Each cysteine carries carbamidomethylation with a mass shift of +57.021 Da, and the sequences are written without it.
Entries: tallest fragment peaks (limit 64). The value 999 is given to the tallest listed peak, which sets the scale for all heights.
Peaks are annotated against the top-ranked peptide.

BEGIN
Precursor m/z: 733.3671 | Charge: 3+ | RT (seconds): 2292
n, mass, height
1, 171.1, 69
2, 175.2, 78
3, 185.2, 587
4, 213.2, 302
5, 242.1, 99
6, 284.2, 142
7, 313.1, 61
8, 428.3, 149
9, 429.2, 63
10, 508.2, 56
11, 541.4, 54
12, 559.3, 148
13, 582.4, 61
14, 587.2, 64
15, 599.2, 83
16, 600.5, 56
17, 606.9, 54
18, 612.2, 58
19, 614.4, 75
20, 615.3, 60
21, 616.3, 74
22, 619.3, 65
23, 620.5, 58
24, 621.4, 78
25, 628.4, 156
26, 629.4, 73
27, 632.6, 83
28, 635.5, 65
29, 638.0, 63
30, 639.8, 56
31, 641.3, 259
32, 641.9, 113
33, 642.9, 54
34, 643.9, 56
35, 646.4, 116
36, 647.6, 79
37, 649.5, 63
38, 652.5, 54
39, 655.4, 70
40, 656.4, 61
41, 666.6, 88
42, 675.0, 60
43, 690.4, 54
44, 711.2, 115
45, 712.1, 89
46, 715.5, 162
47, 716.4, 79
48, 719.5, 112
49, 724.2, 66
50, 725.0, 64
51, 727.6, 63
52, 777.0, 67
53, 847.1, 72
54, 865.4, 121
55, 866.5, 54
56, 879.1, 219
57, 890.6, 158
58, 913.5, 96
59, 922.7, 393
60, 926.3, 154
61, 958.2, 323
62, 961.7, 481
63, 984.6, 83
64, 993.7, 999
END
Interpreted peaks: 175.2 y1 +R, 559.3 y5, 913.5 y9, 641.3 y13^2, 719.5 y14^2 +R, 879.1 y17^2 +GM[Oxidation]D, 922.7 y18^2 +S, 958.2 y19^2 +A, 993.7 y20^2 +A, 213.2 b2 +VI, 284.2 b3 +A, 984.6 y20-H2O^2, 185.2 a2, 628.4 b7-H2O or y6-H2O, 646.4 b7 or y6
Top candidate: VIAASGM[Oxidation]DRPSPSGPLSPSEAR
Conf.: near certain
Not ruled out: -
PTMs: oxidation on M7
Chemical formula: C91H152N28O33S
Precursor mass error: -0.1 ppm
Bonds covered: 9 of 21
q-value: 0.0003
Protein: Alpha/beta hydrolase (N4G62_17995, A0ABU5LVG2)
Protein positions: 187-208

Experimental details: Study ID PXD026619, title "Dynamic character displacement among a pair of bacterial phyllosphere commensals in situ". Species listed for the study: Rhizobium sp. Leaf68 and Sphingomonas sp. Leaf257. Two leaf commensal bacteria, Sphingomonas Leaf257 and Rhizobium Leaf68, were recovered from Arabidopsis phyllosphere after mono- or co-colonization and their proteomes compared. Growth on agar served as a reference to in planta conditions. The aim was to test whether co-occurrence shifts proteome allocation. Digestion protease: trypsin. Fragmentation: HCD; instrument: Orbitrap Fusion. Fragment m/z values are accurate only to about 0.5.